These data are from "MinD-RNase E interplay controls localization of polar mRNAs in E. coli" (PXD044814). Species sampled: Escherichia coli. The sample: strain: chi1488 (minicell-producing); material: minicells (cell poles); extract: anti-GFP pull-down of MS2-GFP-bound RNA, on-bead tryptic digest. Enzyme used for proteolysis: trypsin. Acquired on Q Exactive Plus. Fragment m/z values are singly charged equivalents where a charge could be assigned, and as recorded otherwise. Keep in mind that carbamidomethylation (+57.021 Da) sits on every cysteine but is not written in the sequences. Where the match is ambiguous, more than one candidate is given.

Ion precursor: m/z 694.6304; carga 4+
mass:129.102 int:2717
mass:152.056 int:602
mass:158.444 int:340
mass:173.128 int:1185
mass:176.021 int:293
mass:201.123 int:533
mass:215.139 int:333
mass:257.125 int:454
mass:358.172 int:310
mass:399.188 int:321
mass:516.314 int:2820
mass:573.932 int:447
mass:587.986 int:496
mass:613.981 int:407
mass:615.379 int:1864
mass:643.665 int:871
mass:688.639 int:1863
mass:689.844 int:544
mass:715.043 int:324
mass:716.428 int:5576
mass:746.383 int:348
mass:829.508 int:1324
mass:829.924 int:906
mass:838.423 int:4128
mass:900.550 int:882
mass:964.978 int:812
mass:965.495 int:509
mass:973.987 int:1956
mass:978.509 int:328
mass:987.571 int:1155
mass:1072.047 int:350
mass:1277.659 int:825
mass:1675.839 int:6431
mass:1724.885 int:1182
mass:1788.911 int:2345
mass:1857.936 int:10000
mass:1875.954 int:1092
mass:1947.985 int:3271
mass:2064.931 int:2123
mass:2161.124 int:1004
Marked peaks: y5 = 516.314, y6 +V = 615.379, y7 +T = 716.428, y8 +L = 829.508, y9 +A = 900.550, y10 +S = 987.571, b2 +TV = 201.123, b11 = 1277.659, b15 = 1675.839, b15^2 = 838.423, b16 +I = 1788.911, b17 +S = 1875.954, b20 +ALT = 2161.124, y1-H2O = 129.102, b17-H2O = 1857.936, b18-NH3^2 = 965.495, a2 = 173.128, int LT = 215.139, int GQA = 257.125, int PVSD = 399.188
Top hit: TVKAPREEQHTPVSDISALTVGQALK (fairly confident)
Mods: none; Monoisotopic mass: 2774.4927 Da; Mass error: -0.1 ppm; Share of listed intensity explained: 72%; Bonds covered: 9 of 25; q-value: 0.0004; Protein's organism: Escherichia coli; Order taken from the database: T1-V2, K3-T11, P12-D15, G22-K26